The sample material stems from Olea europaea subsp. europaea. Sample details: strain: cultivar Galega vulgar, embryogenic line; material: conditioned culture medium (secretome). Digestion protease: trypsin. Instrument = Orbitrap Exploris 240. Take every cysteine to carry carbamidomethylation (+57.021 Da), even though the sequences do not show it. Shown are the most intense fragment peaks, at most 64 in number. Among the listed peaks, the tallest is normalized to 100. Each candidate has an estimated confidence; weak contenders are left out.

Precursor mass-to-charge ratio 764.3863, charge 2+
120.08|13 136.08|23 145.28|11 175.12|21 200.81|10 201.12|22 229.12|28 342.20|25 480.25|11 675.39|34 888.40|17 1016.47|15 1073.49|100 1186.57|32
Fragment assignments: 120.08 = Imm-F, 136.08 = Imm-Y, 175.12 = y1, 201.12 = a2, 229.12 = b2, 342.20 = b3, 888.40 = y7, 1016.47 = y8, 1073.49 = y9, 1186.57 = y10
Rank 1: IDIIGQNFMTGYR
Confidence: 0.99
Chemical formula: C68H106N18O20S
Monoisotopic mass: 1526.7551 Da
Precursor mass error: +1.9 ppm
Cleavages seen: 6 of 12
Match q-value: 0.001
Measured neutral mass: 1526.758 Da
Cleavage: one end was not made by the enzyme
Residues whose order the peaks leave open: I1-D2, N7-Y12